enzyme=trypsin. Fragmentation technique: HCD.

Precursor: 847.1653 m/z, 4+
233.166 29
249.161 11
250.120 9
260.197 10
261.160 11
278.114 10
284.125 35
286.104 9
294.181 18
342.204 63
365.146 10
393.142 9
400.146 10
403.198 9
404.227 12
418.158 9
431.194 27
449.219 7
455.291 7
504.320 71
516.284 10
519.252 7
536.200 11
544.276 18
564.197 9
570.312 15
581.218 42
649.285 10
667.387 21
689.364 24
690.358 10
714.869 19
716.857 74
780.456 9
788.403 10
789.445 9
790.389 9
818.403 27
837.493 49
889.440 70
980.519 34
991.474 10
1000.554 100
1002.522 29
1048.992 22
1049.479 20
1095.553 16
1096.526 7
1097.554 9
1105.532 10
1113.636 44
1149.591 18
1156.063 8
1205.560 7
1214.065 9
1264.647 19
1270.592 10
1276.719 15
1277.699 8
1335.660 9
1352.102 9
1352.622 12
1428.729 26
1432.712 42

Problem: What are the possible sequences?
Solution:
#1 DIILDIYNDTLDENYFPHVDPTHQQEIK (0.99)

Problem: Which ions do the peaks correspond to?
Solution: 260.197 [y2], 980.519 [y8], 1095.553 [y9], 1428.729 [y12], 714.869 [y12(2+)], 788.403 [y13(2+)], 991.474 [y16(2+)], 1048.992 [y17(2+)], 1105.532 [y18(2+)], 1156.063 [y19(2+)], 1270.592 [y21(2+)], 342.204 [b3], 455.291 [b4], 570.312 [b5], 1096.526 [b18(2+)], 393.142 [internal YND], 449.219 [internal PHVD]
Probable co-eluting peptide: IFPADFIAEGLDQTR [z=2] - 261.160 [b2], 404.227 [y3], 519.252 [y4], 544.276 [b5], 689.364 [y6], 818.403 [y7], 889.440 [y8], 1002.522 [y9], 1149.591 [y10], 1335.660 [y12], 1432.712 [y13]